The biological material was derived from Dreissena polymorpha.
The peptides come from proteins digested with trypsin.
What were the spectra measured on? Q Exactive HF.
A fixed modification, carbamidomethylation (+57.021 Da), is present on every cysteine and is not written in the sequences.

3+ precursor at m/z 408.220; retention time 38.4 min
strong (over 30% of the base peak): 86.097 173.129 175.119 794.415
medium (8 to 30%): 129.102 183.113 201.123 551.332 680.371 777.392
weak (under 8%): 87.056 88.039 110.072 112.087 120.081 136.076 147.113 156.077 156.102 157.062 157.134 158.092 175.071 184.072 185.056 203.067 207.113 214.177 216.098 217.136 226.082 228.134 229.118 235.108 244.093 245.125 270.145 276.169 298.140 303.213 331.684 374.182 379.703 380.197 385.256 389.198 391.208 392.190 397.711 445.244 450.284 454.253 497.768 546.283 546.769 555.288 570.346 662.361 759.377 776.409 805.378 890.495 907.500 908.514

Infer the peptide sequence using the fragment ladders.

At charge 3+, a precursor m/z of 408.220 gives a neutral mass of 1221.638 Da.

From a start of water plus a proton (19.018), the y ions read from the C-terminal end:
y1 175.119: +156.101 = R
y2 303.213: +128.094 = K
y3 450.284: +147.071 = F
y4 551.332: +101.048 = T
y5 680.371: +129.039 = E
y6 794.415: +114.044 = N
y7 907.500: +113.085 = L/I
Last y -> MH+ (whole peptide): 315.15 = an unassigned stretch

These steps get as far as (315.15 Da)LNETFKR, leaving the gaps open. Any L could be I.

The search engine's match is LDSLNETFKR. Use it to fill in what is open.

315.15 Da is LDS, whose residues add up to 315.143.
The peptide's calculated mass is 1221.635 Da.

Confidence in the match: 99%
Assigned peaks: imm L/I 86.097; imm N 87.056; imm D 88.039; imm R-NH3 112.087; imm F 120.081; y1-NH3 158.092; int(DS-CO) 175.071; y1 175.119; int(DS-H2O) 185.056; a2 201.123; int(DS) 203.067; int(NE-CO) 216.098; int(NE-H2O) 226.082; int(LN) 228.134; b2 229.118; int(NE) 244.093; y4++ 276.169; b3-H2O 298.140; y2 303.213; y5-H2O++ 331.684; y6-NH3++ 389.198; y6++ 397.711; y7-H2O++ 445.244; y3 450.284; y7++ 454.253; y8++ 497.768; y9-H2O++ 546.283; y9-NH3++ 546.769; y4 551.332; y9++ 555.288; y5-H2O 662.361; y5 680.371; y6-H2O 776.409; y6-NH3 777.392; y6 794.415; y7 907.500